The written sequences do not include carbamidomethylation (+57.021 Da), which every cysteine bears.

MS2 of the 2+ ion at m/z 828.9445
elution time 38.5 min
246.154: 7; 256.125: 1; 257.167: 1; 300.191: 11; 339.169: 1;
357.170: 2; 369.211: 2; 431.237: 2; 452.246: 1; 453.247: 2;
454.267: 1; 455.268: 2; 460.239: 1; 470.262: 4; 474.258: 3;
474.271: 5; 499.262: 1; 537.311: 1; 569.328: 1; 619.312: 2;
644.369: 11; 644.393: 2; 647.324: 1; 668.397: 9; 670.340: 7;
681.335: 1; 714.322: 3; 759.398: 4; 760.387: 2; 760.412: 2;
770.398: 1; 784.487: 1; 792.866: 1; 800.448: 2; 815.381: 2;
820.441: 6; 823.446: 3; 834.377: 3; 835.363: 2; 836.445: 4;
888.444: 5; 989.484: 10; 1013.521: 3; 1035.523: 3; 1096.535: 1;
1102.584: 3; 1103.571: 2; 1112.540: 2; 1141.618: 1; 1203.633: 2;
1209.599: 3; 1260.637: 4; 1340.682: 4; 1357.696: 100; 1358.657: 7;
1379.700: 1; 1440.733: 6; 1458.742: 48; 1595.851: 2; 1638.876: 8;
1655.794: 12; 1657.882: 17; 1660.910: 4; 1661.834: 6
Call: VVTPGTLTEDGLLDAR (firm)
Molecular formula: C71H121N19O26; Monoisotopic mass: 1655.8730 Da; Precursor mass error: +0.9 ppm; Explained intensity: 68%; Cleavages seen: 11 of 15; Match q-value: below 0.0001; Source protein: DNA mismatch repair protein MutS (mutS, Q9AC54); Location: 126-141; Protein's organism: Caulobacter vibrioides; Precursor neutral mass: 1655.874 Da; Order taken from the database: G11-L12, L13-D14, A15-R16
What each peak is: [(246.154, "y2"), (300.191, "b3"), (369.211, "int PGTL"), (454.267, "b5"), (470.262, "int PGTLT"), (474.271, "y4"), (537.311, "b6-H2O"), (644.369, "y6"), (668.397, "b7"), (670.340, "y13-H2O(2+)"), (759.398, "y7"), (770.398, "y15-H2O(2+)"), (820.441, "precursor-NH3(2+)"), (888.444, "y8"), (989.484, "y9"), (1013.521, "b10"), (1102.584, "y10"), (1203.633, "y11"), (1260.637, "y12"), (1340.682, "y13-NH3"), (1357.696, "y13"), (1440.733, "y14-H2O"), (1458.742, "y14")]

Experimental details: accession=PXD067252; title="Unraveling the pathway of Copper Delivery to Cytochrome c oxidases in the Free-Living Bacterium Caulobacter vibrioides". The specimen is from Caulobacter vibrioides NA1000. Peptides were produced with trypsin as the protease. Instrument = timsTOF Pro.